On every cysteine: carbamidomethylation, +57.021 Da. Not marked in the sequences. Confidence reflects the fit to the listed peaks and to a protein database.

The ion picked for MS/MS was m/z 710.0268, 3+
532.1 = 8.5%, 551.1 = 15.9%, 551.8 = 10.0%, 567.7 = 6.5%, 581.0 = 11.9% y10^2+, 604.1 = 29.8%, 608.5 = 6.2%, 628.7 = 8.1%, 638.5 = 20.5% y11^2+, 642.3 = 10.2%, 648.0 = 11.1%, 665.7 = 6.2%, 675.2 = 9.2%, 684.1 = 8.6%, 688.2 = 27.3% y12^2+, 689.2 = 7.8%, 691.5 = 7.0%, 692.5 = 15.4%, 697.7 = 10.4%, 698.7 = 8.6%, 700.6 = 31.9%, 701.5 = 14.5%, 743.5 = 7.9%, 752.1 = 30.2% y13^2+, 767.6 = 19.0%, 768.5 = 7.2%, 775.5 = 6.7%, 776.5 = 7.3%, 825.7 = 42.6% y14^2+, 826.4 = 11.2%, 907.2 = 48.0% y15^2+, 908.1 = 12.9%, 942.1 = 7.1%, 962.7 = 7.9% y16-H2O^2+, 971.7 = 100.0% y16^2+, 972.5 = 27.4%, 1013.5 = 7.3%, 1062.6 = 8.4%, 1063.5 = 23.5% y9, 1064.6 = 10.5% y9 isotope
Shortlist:
- SVEYFQVDPDTCVLSLKK - fairly confident
PTMs: only the fixed ones | Monoisotopic mass: 2127.0558 Da | Precursor mass error: +1.3 ppm | Bond coverage: 8 of 17 | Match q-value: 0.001 | Protein: Protocadherin Fat 4 (CGI_10011029, K1QB61) | Protein positions: 5028-5045 | Residues whose order the peaks leave open: S1-V2, D10-K18

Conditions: Species: Magallana gigas. Sample conditions: material: gill mitochondria; extract: phosphoprotein-enriched mitochondrial proteins. The enzyme used for digestion was trypsin. MS2 resolution: low (0.5 m/z tolerance).